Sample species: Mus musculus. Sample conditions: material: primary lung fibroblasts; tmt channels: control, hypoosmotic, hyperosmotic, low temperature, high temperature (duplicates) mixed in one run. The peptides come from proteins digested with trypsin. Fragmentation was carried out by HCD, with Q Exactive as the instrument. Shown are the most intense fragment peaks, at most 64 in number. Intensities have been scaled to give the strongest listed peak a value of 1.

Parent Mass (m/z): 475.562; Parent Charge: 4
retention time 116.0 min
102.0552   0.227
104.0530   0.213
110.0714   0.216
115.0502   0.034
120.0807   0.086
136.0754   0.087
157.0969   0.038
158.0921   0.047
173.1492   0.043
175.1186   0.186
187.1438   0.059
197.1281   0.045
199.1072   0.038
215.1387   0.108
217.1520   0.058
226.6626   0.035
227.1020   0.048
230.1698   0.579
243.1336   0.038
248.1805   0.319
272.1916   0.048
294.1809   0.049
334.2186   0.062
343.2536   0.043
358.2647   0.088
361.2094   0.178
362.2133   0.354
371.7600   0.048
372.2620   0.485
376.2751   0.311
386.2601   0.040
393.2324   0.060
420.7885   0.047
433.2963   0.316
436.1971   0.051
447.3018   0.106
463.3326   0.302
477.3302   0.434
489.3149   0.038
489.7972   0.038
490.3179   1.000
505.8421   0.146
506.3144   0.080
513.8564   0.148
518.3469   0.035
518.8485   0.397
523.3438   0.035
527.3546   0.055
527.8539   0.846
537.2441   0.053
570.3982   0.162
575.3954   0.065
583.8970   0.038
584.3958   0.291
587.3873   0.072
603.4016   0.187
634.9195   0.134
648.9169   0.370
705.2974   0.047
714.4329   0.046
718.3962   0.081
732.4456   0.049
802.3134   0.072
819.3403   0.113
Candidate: (+229.16)-GVK(+229.16)PITLELGGK(+229.16)
ID confidence: high
Competing matches: none
Formula: C79[13C]12H158N17[15N]3O22
Bond coverage: 10 of 11
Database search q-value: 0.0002
Annotated peaks: imm. E 102.06 | internal GG 115.05 | internal IT-CO 187.14 | internal IT-H2O 197.13 | internal IT 215.14 | y2^2+ 217.15 | tag ion 230.17 | internal LE 243.13 | a2 358.26 | b3^2+ 372.26 | y1 376.28 | b2 386.26 | b4^2+ 420.79 | y2 433.30 | b5^2+ 477.33 | y3 490.32 | b6-H2O^2+ 518.85 | b6^2+ 527.85 | b7-H2O^2+ 575.40 | b7^2+ 584.40 | y4 603.40 | b8^2+ 648.92 | y5-H2O 714.43 | y5 732.45